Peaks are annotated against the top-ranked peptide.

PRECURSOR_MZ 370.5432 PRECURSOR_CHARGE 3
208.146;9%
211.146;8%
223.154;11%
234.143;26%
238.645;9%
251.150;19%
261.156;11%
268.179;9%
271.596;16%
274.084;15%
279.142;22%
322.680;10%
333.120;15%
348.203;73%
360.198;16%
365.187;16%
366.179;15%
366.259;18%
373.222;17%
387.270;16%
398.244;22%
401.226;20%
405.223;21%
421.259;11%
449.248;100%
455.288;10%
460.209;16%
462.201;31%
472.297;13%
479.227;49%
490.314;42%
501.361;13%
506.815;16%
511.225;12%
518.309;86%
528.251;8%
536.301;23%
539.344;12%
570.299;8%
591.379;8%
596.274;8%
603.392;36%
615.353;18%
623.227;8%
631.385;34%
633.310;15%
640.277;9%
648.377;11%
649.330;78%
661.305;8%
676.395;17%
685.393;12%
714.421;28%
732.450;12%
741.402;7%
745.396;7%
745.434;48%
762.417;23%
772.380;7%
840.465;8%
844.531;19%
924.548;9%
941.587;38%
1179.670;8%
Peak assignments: b2 211.146, y2 234.143, internal NMS 333.120, b3 348.203, y3 365.187, b7^2 373.222, y4-NH3 462.201, y4 479.227, a5 490.314, b5 518.309, b6 631.385, y6 649.330, y7-NH3 745.396, b7 745.434, y7 762.417
Rank 1: PLHIGLNMSK (confident, 99%)
Formula: C49H84N14O13S | Monoisotopic mass: 1108.6063 Da | Mass error: +1.3 ppm | Share of listed intensity explained: 41% | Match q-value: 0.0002 | Species: Mus musculus

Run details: Sample source (organism): Mus musculus. Sample details: treatment: proximity-dependent biotinylation of Lima1 interactors; extract: anti-biotin antibody enrichment of biotinylated peptides. Proteolysis was carried out with trypsin. The data come from timsTOF Pro. Charge deconvolution was applied to those fragments whose charge was readable.